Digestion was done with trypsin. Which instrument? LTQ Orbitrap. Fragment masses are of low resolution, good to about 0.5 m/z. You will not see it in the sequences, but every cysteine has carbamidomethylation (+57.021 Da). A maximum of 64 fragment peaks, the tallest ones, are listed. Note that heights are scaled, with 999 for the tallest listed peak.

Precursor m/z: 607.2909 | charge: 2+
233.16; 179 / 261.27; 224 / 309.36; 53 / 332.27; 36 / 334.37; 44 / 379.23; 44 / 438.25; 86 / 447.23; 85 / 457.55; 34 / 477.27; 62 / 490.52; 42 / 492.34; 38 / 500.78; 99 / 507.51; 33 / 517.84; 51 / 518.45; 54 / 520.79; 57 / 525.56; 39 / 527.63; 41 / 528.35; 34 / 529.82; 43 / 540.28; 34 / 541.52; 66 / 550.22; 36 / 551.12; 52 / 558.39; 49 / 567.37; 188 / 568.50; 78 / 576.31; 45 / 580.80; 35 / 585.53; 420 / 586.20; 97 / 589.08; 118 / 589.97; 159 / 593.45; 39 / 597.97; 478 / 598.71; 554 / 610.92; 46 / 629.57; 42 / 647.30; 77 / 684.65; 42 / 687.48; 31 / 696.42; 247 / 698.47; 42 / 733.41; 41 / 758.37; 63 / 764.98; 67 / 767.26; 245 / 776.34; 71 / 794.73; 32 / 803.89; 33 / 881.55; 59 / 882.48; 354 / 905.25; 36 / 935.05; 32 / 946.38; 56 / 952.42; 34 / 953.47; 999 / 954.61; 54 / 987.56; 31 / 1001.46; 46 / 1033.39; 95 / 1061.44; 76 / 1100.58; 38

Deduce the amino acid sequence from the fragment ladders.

The neutral mass is 1212.567 Da for the 2+ precursor at m/z 607.2909.

y series, reading in from the C-terminus, initial value water plus a proton (19.018):
y(n) 309.36: +290.34 = a gap, left open
y(n) 438.25: +128.89 = E
y(n) 567.37: +129.12 = E
y(n) 696.42: +129.05 = E
y(n) 767.26: +70.84 = A
y(n) 882.48: +115.22 = D
y(n) 953.47: +70.99 = A
y(n) 1100.58: +147.11 = F
End of the y ladder to MH+: 112.99 = L/I

b ladder from the N-terminus, baseline proton = 1.007:
b2 261.27: +260.26 = a gap that may be E + M, or F + L/I, or L/I + M(+15.99), or P + Y (this step gives no order)
b3 332.27: +71.00 = A
b4 447.23: +114.96 = D
b5 518.45: +71.22 = A
b6 647.30: +128.85 = E
b7 776.34: +129.04 = E
b8 905.25: +128.91 = E
b9 1033.39: +128.14 = K/Q
Last b ion to whole peptide (MH+, less water): 162.17 = a gap, left open

So far the sequence reads LFADAEEE(K/Q)[gap 162.17], with masses in place of the unread parts. Any L could be I.

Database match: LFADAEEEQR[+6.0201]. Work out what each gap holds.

- R[+6.0201]: calculated 162.121, observed 162.17
Peptide mass: 1212.572 Da (calculated).

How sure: 0.99
Interpreted peaks: 953.47 = y_8, 598.71 = p-H2O++, 882.48 = y_7, 696.42 = y_5, 767.26 = y_6, 261.27 = b_2, 567.37 = y_4, 233.16 = a_2, 1033.39 = b_9, 438.25 = y_3, 447.23 = b_4, 568.50 = y_4 isotope, 647.30 = b_6, 776.34 = b_7, 758.37 = b_7-H2O, 518.45 = b_5, 954.61 = y_8 isotope, 309.36 = y_2, 1100.58 = y_9, 332.27 = b_3, 550.22 = y_4-NH3, 905.25 = b_8